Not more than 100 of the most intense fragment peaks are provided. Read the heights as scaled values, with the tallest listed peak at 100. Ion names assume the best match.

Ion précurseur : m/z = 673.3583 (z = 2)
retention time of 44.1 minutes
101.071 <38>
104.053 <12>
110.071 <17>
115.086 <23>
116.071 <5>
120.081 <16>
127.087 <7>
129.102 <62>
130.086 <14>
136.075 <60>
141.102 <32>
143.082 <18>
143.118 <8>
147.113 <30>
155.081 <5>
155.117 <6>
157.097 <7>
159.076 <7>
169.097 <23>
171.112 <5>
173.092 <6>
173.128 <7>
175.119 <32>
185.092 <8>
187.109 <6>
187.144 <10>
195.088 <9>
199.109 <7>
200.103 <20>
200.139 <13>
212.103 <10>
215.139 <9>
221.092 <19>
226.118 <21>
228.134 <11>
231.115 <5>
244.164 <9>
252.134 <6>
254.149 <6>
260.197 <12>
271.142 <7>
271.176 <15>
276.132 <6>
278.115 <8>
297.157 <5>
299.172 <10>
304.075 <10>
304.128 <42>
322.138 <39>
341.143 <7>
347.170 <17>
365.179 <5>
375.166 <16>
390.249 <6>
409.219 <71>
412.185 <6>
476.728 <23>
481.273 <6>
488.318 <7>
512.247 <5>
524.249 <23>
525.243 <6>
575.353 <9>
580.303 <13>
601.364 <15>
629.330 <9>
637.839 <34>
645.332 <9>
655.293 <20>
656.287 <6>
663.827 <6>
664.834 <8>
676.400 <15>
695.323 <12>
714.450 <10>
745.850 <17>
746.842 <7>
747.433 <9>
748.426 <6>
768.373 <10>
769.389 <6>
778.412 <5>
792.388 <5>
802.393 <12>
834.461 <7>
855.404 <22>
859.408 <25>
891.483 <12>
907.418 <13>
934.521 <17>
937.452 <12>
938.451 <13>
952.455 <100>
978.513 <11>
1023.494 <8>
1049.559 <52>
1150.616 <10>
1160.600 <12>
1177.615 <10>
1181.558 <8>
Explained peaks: {"y1 +K": 147.113, "y2 +I": 260.197, "y5 +NQV": 601.364, "y6 +I": 714.450, "y8 +GY": 934.521, "y9 +N[+0.9840]": 1049.559, "y10 +Q": 1177.615, "y11++ +P": 637.839, "b2 +AP": 169.097, "b3 +Q": 297.157, "b4 +N[+0.9840]": 412.185, "b8": 859.408, "y1-H2O": 129.102, "y1-NH3": 130.086, "y10-NH3": 1160.600, "y11-NH3++": 629.330, "a2": 141.102, "precursor-NH3++": 664.834, "int PQN[+0.9840]": 341.143, "imm(Q)": 101.071, "imm(Y)": 136.075}
Assignment: APQN[+0.9840]GYINQVIK
Reliability: secure
Modifications: deamidation on N4 | Formula: C60H96N16O19 | Calculated mass: 1344.7038 Da | Mass error: -1.3 ppm | Cleavages seen: 9 of 11 | Residues whose order the peaks leave open: G5-Y6, Q9-V10

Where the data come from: Organism(s): Maribacter sp. MAR_2009_72. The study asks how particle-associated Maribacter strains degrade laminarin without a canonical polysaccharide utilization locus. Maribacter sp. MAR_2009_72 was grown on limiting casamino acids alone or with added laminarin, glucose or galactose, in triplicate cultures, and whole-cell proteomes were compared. Recorded for this sample: strain: MAR_2009_72 (DSM 29384); material: cells; medium: HaHa_100V with 0.3 g/L casamino acids; treatment: galactose; dose: 2 g/L; time: harvest at OD600 0.25. Proteolytic enzyme: trypsin. The instrument in this experiment was Q Exactive HF; ions were fragmented by HCD.